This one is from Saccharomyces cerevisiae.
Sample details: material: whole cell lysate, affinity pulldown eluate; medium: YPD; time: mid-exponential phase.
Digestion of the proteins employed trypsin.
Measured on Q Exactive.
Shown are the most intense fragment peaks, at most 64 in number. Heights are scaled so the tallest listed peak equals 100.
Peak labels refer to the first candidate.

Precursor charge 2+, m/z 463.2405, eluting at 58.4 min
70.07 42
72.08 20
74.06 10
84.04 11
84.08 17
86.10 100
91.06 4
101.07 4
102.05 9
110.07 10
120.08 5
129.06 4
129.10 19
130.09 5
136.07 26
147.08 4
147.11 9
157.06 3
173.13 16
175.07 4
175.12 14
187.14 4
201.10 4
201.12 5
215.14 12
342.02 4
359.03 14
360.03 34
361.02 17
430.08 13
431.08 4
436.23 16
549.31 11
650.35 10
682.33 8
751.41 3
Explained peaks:
  175.12 y1+
  436.23 y3+
  549.31 y4+
  650.35 y5+
  751.41 y6+
  175.07 b2+
  157.06 b2-H2O+
  147.08 a2+
  74.06 T immonium
  86.10 L/I immonium
  120.08 F immonium
Possible identities:
* SSTTLFNR (confidence 99%)
Modifications: none | Formula: C39H64N12O14 | Monoisotopic mass: 924.4665 Da | Mass error: -0.1 ppm | Bond coverage: 5 of 7 | Residues whose order the peaks leave open: F6-N7